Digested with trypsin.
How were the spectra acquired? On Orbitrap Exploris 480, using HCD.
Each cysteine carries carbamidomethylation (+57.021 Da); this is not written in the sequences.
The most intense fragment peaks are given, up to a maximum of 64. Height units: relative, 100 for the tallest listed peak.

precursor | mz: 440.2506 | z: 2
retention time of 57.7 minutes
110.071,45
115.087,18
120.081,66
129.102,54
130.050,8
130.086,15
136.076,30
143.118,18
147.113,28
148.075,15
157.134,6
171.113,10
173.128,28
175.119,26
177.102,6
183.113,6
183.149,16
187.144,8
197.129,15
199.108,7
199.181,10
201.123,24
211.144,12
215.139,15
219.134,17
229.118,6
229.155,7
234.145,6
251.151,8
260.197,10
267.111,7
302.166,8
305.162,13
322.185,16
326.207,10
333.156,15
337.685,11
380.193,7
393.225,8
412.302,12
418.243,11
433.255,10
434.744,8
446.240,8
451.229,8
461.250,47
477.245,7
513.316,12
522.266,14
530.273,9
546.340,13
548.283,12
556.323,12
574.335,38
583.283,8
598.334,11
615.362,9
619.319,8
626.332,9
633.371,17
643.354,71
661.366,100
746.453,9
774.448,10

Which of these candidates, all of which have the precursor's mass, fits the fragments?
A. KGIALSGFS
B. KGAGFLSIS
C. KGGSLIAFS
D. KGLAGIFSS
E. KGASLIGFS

B. Ion types: b and y; matched: 1 for A, 5 for B, 1 for C, 1 for D and 1 for E.

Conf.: 95%
Assigned peaks: 120.08 = immonium F | 201.12 = y2-H2O | 219.13 = y2 | 322.19 = b7-H2O++ | 333.16 = internal GAGF | 433.26 = a5 | 461.25 = b5 | 546.34 = a6 | 556.32 = b6-H2O | 574.34 = b6 | 633.37 = a7 | 643.35 = b7-H2O | 661.37 = b7 | 746.45 = a8 | 774.45 = b8